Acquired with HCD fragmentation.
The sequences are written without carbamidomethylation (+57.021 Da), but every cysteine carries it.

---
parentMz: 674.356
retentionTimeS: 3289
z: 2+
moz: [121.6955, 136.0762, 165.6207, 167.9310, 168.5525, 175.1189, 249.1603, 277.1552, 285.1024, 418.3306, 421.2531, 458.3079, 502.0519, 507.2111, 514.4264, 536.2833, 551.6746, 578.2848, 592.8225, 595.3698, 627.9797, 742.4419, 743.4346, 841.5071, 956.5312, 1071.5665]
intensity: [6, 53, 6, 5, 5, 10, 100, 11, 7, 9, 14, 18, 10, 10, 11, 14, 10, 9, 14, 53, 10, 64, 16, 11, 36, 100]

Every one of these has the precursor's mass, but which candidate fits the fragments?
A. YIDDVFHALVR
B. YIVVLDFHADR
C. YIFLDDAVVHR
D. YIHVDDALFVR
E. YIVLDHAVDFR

Answer: A (YIDDVFHALVR). Match counts for b and y ions: 12 for A, 5 for B, 5 for C, 6 for D and 5 for E.

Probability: 99%
Labelled peaks:
- immonium Y, 136.08
- y(1), 175.12
- a(2), 249.16
- b(2), 277.16
- y(7)(2+), 421.25
- y(4), 458.31
- b(4), 507.21
- y(9)(2+), 536.28
- y(10)(2+), 592.82
- y(5), 595.37
- y(6), 742.44
- y(7), 841.51
- y(8), 956.53
- y(9), 1071.57